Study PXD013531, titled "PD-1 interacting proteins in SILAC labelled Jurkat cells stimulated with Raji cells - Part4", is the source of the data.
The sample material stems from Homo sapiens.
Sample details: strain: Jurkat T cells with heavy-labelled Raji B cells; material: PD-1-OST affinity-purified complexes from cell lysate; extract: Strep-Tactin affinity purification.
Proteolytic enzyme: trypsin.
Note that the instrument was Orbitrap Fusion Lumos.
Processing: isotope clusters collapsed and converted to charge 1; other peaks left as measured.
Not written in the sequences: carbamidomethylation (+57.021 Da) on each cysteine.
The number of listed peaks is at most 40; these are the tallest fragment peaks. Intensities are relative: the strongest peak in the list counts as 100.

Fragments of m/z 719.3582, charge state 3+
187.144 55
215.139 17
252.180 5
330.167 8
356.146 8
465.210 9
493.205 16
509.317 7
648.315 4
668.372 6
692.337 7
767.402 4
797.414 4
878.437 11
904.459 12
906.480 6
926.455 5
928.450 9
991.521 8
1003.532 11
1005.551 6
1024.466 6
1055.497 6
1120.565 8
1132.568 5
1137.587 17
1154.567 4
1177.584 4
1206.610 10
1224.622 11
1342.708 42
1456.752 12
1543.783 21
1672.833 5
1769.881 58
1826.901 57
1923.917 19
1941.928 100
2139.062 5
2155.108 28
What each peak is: 509.317 -> y5, 767.402 -> y7 +EE, 904.459 -> y8 +H, 1003.532 -> y9 +V, 1132.568 -> y10 +E, 1342.708 -> y12 +PL, 1456.752 -> y13 +N, 1543.783 -> y14 +S, 1672.833 -> y15 +E, 1769.881 -> y16 +P, 1826.901 -> y17 +G, 1941.928 -> y18 +D, 215.139 -> b2 +TL, 330.167 -> b3 +D, 1923.917 -> y18-H2O, 187.144 -> a2, 356.146 -> EEP internal, 493.205 -> HEEP internal
ID: TLDGPESNPLEVHEEPLSGK[+8.0142] (confidence 0.99)
Monoisotopic mass: 2155.0524 Da
Precursor mass error: +0.2 ppm
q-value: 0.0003
Taxon: Homo sapiens
Measured neutral mass: 2155.053 Da